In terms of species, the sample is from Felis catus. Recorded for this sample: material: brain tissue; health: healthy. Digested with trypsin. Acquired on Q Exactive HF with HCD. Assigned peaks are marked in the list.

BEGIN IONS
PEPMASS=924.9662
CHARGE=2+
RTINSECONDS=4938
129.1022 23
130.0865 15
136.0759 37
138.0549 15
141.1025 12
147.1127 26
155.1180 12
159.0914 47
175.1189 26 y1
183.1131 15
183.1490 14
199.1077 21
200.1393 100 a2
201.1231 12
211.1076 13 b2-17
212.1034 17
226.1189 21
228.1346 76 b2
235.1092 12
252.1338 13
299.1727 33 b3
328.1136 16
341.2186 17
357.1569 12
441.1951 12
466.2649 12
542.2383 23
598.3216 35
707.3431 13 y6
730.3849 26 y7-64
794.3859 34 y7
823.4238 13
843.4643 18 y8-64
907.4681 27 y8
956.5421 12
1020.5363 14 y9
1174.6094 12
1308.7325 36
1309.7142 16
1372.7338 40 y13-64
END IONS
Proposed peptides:
#1 NIANPTAM(+15.99)LLSASNM(+15.99)LR (confidence 0.90)
PTMs: oxidation on M8 and oxidation on M15; Precursor mass error: -3.0 ppm; Bond coverage: 7 of 16; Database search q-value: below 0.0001; Protein: Isocitrate dehydrogenase [NAD] subunit, mitochondrial (IDH3B, A0ABI7Z059); Precursor neutral mass: 1847.918 Da; Order taken from the database: N1-I2, N4-M8, A12-L16